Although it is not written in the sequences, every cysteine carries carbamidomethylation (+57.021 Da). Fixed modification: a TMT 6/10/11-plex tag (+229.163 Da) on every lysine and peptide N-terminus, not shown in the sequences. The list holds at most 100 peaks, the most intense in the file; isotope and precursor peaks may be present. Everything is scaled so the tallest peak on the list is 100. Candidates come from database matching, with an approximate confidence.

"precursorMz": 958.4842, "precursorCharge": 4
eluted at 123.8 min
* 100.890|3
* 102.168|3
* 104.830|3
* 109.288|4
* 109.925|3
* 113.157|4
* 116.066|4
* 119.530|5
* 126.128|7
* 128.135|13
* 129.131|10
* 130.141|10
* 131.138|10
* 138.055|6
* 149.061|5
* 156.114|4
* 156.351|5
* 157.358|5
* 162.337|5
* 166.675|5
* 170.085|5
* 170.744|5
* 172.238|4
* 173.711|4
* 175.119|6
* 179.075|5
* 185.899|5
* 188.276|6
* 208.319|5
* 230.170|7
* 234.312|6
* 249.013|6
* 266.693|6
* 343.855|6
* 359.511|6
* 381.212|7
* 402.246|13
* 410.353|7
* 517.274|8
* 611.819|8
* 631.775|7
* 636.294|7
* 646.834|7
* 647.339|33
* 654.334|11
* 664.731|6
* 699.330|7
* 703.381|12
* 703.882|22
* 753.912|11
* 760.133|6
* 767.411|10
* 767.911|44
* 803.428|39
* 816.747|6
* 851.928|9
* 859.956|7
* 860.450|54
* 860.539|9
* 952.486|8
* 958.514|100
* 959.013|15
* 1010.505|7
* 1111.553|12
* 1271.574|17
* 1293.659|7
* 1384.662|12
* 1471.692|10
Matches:
- CKDICSALQANPSLTELSLCTNELHDAGVR - 0.99
Molecular formula: C154[13C]8H270N44[15N]2O54S3; Explained intensity: 54%; Bonds covered: 17 of 29; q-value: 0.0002; Protein match: Ribonuclease inhibitor (RNH1, A0ABI7W5Q9); Residues: 83-112; Taxon: Felis catus; Measured neutral mass: 3829.908 Da; Residues whose order the peaks leave open: C1-S6, P12-S13, L14-L17, N22-E23, A27-V29
Assigned peaks:
m/z 126.128: reporter ion
m/z 128.135: reporter ion
m/z 129.131: reporter ion
m/z 130.141: reporter ion
m/z 131.138: reporter ion
m/z 175.119: y1
m/z 230.170: tag ion
m/z 402.246: y4
m/z 517.274: y5
m/z 611.819: b6^2
m/z 636.294: y11^2
m/z 647.339: b7^2
m/z 654.334: y6
m/z 703.882: b8^2
m/z 767.411: y7
m/z 767.911: b9^2
m/z 803.428: b10^2
m/z 851.928: b11-NH3^2
m/z 860.450: b11^2
m/z 952.486: b13^2
m/z 1010.505: y9
m/z 1111.553: y10
m/z 1271.574: y11
m/z 1293.659: b7
m/z 1384.662: y12
m/z 1471.692: y13

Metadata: Origin (species): Felis catus. The study profiles metabolic reprogramming in the kidneys of domestic cats with spontaneous chronic kidney disease, comparing healthy controls, early-stage (IRIS 1/2) and late-stage (IRIS 3/4) CKD. Renal cortex and medulla proteomes were measured with TMT 6-plex multiplexing, with pooled reference channels in every set, alongside serum metabolomics and tissue RNA-seq. Experimental condition: material: kidney medulla. The peptides result from digestion with trypsin. Tandem mass spectra were obtained on Orbitrap Fusion Lumos.